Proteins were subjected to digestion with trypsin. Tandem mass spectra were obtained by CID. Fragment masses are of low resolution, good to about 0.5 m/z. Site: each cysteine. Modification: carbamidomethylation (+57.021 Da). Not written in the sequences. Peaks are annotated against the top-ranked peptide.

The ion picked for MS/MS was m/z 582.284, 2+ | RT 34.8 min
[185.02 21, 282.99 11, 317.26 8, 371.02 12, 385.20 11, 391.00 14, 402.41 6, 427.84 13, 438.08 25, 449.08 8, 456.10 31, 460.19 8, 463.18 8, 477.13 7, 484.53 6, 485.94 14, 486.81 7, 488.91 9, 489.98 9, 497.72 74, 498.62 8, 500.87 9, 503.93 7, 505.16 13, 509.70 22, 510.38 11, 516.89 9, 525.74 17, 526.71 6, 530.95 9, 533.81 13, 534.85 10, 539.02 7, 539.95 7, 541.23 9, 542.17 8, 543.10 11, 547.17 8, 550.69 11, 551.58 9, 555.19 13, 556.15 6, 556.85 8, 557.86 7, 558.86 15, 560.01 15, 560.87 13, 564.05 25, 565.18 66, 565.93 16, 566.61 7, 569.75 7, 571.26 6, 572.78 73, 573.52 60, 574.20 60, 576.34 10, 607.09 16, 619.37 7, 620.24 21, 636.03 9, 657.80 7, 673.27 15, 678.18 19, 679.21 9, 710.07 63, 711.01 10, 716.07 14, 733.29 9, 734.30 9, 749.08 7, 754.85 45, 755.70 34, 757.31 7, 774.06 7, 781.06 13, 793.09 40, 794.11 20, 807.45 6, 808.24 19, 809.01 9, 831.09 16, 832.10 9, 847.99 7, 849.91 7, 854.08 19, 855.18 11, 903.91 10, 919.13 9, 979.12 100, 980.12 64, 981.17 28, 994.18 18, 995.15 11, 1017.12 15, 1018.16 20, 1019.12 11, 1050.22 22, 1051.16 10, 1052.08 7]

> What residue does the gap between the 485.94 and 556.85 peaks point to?
It works out to 70.91, which fits alanine (A) (residue mass 71.04).

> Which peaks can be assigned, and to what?
- y3, 391.00
- y5, 607.09
- y6, 678.18
- y7, 793.09
- y9, 979.12
- y10, 1050.22
- y10++, 525.74
- b2, 185.02
- b4, 371.02
- b5, 485.94
- b6, 556.85
- b10, 1017.12
- b6-H2O, 539.02
- precursor-H2O++, 572.78
- precursor-NH3++, 574.20
- y6 M+1, 679.21
- y7 M+1, 794.11
- y9 M+1, 980.12
- y10 M+1, 1051.16

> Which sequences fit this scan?
IAGEDASEMIK [99%]

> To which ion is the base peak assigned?
m/z 979.12 is y9: the last 9 residues (GEDASEMIK), charge 1+.

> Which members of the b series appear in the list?
b2, b4, b5, b6 and b10.